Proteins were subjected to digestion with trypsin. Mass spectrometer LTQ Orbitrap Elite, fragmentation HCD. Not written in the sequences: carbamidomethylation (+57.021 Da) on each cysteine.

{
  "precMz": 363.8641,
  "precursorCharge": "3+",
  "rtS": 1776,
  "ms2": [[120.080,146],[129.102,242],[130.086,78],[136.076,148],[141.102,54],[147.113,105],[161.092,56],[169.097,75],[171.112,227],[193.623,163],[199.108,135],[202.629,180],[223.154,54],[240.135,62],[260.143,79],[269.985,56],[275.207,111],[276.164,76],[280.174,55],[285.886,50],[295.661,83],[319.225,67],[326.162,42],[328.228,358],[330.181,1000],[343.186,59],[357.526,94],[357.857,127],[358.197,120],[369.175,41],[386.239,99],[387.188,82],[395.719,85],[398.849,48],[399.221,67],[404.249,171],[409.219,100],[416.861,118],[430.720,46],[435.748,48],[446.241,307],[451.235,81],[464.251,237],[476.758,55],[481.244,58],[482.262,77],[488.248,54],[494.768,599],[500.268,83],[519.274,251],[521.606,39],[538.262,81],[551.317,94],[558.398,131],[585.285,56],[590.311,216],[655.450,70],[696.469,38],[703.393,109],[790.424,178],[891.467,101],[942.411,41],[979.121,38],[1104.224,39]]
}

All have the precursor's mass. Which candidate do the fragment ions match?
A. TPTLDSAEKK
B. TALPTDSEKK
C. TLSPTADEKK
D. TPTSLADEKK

It is D, TPTSLADEKK. b and y ions matched in the spectrum: 10 for A, 5 for B, 11 for C and 17 for D.

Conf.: firm
Assigned peaks: y9+++ = 330.18 | y9++ = 494.77 | y8++ = 446.24 | y4 = 519.27 | y1-H2O = 129.10 | a2 = 171.11 | y5 = 590.31 | y3++ = 202.63 | y7 = 790.42 | y3 = 404.25 | y3-H2O++ = 193.62 | b2 = 199.11 | p-H2O+++ = 357.86 | y2 = 275.21 | y6 = 703.39 | y1 = 147.11 | y8 = 891.47 | y3-H2O = 386.24 | y7++ = 395.72 | y5++ = 295.66 | b5 = 500.27 | b4 = 387.19 | y4++ = 260.14 | y1-NH3 = 130.09 | b5-H2O = 482.26 | internal PTSL = 399.22 | internal PTSLAD = 585.29 | b4-H2O = 369.18